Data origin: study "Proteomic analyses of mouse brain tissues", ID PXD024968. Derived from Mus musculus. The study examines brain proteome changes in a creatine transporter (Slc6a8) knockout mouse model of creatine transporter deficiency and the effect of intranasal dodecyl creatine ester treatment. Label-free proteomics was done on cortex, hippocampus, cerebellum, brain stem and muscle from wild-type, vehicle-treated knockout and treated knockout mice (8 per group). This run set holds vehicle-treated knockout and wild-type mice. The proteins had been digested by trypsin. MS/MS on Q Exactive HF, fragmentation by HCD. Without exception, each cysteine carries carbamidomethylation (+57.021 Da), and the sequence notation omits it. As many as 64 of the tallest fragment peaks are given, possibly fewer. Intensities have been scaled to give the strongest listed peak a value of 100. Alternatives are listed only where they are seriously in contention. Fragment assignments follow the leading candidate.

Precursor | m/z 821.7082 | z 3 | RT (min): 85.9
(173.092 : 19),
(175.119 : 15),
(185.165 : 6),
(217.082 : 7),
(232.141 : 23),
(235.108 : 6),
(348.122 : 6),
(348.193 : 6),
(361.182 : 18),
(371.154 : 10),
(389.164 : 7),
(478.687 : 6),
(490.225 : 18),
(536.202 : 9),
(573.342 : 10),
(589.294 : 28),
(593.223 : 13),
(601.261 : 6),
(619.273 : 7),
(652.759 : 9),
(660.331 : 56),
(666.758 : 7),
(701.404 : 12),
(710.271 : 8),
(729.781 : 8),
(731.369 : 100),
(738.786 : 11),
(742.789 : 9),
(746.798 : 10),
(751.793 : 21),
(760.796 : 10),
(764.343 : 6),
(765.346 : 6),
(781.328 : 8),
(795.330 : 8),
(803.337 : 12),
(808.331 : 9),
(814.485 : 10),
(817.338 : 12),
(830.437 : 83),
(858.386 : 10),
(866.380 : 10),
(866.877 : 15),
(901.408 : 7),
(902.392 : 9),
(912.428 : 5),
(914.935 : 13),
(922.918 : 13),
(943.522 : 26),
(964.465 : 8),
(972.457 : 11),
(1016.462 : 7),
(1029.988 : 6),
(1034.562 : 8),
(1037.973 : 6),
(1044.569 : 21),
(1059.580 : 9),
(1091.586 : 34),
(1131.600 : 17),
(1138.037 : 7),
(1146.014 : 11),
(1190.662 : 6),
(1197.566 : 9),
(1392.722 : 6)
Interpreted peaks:
175.119 → y1
232.141 → y2
361.182 → y3
490.225 → y4
589.294 → y5
660.331 → y6
731.369 → y7
830.437 → y8
943.522 → y9
1044.569 → y10
1131.600 → y11
1392.722 → y13
866.380 → y16++
922.918 → y17++
972.457 → y18++
1037.973 → y19++
1146.014 → y21++
764.343 → y21+++
173.092 → b2
389.164 → b4
619.273 → b6
371.154 → b4-H2O
601.261 → b6-H2O
217.082 → internal-SE
235.108 → internal-FS
348.122 → internal-SEM
866.877 → y16++ isotope
Best candidate: TASEMVLADDNFSTIVAAVEEGR, carrying a potassium ion in place of a proton (+37.956 Da) at an undetermined site
Estimated confidence: highly likely